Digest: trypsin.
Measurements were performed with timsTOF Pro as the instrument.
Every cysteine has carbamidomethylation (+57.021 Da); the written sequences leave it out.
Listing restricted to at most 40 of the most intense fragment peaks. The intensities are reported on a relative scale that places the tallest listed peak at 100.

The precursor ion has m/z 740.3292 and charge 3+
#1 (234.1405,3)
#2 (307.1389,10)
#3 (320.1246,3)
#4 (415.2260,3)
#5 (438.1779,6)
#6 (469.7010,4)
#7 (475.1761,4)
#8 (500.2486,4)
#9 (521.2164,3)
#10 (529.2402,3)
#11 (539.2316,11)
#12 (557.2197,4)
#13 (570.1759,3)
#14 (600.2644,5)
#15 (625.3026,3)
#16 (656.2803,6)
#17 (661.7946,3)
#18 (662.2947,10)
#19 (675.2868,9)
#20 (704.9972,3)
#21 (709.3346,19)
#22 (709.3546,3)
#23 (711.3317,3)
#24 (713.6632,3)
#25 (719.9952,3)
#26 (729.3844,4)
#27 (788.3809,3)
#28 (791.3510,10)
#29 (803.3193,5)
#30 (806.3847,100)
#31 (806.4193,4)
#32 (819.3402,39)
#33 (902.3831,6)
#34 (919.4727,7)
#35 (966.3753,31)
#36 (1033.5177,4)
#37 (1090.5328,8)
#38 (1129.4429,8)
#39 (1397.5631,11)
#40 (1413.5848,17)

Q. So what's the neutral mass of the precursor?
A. 2217.966 Da, i.e. (m/z − 1.00728) × 3.

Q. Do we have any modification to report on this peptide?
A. Yes, this peptide carries oxidation on M1 and oxidation on M8.

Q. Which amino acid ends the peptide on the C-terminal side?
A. Lysine (K)

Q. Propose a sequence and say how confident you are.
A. M[Oxidation]HSINGYM[Oxidation]YGNLPGLTMCK
Est. probability: 99%

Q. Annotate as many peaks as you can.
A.
- 307.1389: y2 +CK
- 438.1779: y3 +M
- 539.2316: y4 +T
- 709.3346: y6 +GL
- 806.3847: y7 +P
- 919.4727: y8 +L
- 1033.5177: y9 +N
- 1090.5328: y10 +G
- 656.2803: b6
- 819.3402: b7 +Y
- 966.3753: b8 +M[Oxidation]
- 1129.4429: b9 +Y
- 1413.5848: b12 +GNL
- 521.2164: y4-H2O
- 788.3809: y7-H2O
- 320.1246: b6-NH3++
- 902.3831: b8-CH4SO
- 475.1761: b8-NH3++
- 791.3510: a7
- 500.2486: PGLTM internal

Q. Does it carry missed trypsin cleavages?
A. No, none.

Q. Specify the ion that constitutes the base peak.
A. That peak, m/z 806.3847, is y7: the last 7 residues (PGLTMCK), charge 1+.

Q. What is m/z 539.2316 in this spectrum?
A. m/z 539.2316 is labelled y4, which refers to the last 4 residues (TMCK), charge 1+.

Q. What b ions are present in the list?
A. b6, b7, b8, b9 and b12.